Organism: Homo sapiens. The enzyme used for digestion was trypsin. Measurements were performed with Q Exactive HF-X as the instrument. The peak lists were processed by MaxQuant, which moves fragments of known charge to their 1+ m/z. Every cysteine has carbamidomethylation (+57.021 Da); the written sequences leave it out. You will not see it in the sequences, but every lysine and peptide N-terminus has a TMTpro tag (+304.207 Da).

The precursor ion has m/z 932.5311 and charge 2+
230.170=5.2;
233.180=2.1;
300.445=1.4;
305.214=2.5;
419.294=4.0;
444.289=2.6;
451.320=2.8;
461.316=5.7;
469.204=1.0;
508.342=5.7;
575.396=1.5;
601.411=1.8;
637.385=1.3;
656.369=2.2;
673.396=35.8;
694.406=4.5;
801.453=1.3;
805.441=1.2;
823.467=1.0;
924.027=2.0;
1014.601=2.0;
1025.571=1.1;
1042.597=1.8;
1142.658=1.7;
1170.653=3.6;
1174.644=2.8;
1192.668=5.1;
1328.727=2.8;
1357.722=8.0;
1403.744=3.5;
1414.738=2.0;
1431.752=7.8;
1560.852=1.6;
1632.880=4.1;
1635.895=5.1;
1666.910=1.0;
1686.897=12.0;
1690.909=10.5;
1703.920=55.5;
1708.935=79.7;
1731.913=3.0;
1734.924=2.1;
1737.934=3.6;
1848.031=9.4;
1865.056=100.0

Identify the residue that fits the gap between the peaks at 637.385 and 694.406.
Peak-to-peak difference 57.021; matches glycine (G), residue mass 57.021.

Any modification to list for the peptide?
No, there is none to report.

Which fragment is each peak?
451.320 is y1 +K; 508.342 is y2 +G; 637.385 is y3 +E; 694.406 is y4 +G; 1403.744 is y10; 461.316 is b1 +R; 673.396 is b3 +PD; 801.453 is b4 +Q; 1042.597 is b6 +QL; 1170.653 is b7 +Q; 805.441 is y5-NH3; 1174.644 is y8-NH3; 656.369 is b3-NH3; 1025.571 is b6-NH3; 1014.601 is a6; 1142.658 is a7; 305.214 is tag ion

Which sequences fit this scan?
RPDQQLQGEGK
Conf.: 0.99

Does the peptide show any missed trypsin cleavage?
None were missed.